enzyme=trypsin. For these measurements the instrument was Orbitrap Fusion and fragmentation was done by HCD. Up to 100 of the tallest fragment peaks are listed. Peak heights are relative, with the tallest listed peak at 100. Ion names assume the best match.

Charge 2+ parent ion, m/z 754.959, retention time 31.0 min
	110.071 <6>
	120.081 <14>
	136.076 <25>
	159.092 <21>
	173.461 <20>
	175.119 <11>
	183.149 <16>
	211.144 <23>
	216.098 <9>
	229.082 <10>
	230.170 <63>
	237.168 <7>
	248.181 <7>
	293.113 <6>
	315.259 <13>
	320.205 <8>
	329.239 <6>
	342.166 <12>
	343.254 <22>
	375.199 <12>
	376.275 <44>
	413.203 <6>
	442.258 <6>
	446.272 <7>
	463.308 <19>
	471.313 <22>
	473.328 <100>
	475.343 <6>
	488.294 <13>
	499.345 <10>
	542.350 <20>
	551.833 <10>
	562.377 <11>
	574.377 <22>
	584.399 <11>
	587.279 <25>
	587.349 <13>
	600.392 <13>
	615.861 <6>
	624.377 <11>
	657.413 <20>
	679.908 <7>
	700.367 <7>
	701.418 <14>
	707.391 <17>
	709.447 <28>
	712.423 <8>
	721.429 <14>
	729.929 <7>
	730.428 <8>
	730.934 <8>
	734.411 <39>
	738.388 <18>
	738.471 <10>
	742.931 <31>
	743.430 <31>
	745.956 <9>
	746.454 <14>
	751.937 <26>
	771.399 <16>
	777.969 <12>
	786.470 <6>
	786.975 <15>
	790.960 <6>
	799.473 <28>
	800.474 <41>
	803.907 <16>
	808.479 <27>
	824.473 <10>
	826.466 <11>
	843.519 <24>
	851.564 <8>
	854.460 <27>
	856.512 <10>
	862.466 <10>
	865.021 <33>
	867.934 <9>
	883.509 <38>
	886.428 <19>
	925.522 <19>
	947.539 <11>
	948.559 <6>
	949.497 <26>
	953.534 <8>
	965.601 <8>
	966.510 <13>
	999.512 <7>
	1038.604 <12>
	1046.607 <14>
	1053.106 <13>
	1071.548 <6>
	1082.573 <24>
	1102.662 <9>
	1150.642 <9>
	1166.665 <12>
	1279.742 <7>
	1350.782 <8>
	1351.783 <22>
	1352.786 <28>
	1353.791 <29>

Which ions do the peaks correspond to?
| m/z | ion |
|---|---|
| 376.28 | y1 +K(tmt) |
| 463.31 | y2 +S |
| 562.38 | y3 +V |
| 709.45 | y4 +F |
| 824.47 | y5 +D |
| 925.52 | y6 +T |
| 1038.60 | y7 +L |
| 1166.67 | y8 +Q |
| 343.25 | b1 +(tmt)-L |
| 471.31 | b2 +Q |
| 584.40 | b3 +L |
| 800.47 | b5 +TD |
| 947.54 | b6 +F |
| 1046.61 | b7 +V |
| 315.26 | a1 |
| 745.96 | precursor-18^2 |
| 120.08 | Imm-F |
| 230.17 | tag ion |
| 746.45 | precursor-18^2+i |

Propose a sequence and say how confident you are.
(tmt)-LQLTDFVSK(tmt)
Chance of being right: 99%
Alternatives: nothing close